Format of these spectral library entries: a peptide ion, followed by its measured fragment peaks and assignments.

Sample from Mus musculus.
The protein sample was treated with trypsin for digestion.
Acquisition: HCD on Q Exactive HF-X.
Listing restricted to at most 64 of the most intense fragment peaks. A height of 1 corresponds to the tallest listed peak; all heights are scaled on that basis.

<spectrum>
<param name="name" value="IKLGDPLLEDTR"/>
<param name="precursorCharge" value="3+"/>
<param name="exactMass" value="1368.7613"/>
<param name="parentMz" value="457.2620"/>
<mz>101.071 110.072 115.087 116.071 120.081 129.066 129.103 130.087 136.076 147.113 157.133 171.077 175.119 183.149 186.124 189.087 197.128 215.749 217.082 218.151 219.150 233.165 251.151 261.159 276.167 283.141 285.192 301.151 303.947 312.690 322.186 332.194 370.209 391.193 396.224 400.219 405.728 424.219 445.278 481.312 482.219 509.308 520.235 527.318 576.330 576.832 592.344 595.296 624.372 625.361 633.321 633.844 642.359 666.290 703.379 720.403 721.394 737.456 739.407 758.363 810.449 813.359 867.475 966.542</mz>
<ab>0.093 0.092 0.067 0.136 1.000 0.144 0.737 0.121 0.692 0.211 0.077 0.248 0.099 0.078 0.228 0.176 0.073 0.207 0.104 0.109 0.153 0.288 0.098 0.150 0.715 0.165 0.078 0.076 0.100 0.097 0.103 0.189 0.446 0.156 0.082 0.129 0.161 0.077 0.172 0.160 0.245 0.115 0.398 0.139 0.086 0.092 0.251 0.224 0.185 0.074 0.580 0.085 0.126 0.122 0.066 0.086 0.067 0.237 0.273 0.107 0.186 0.105 0.296 0.183</ab>
<label>"" "" "" "" "" "" "" "" "" "" "" "" "y1" "" "" "" "" "" "" "" "" "" "" "" "y2" "" "" "" "" "b6++" "" "" "" "y3" "" "" "" "" "" "" "" "b5-H2O" "y4" "b5" "" "" "" "" "b6" "" "y5" "" "" "" "" "" "" "b7" "" "" "" "" "" ""</label>
</spectrum>
ID confidence: almost certain, 99%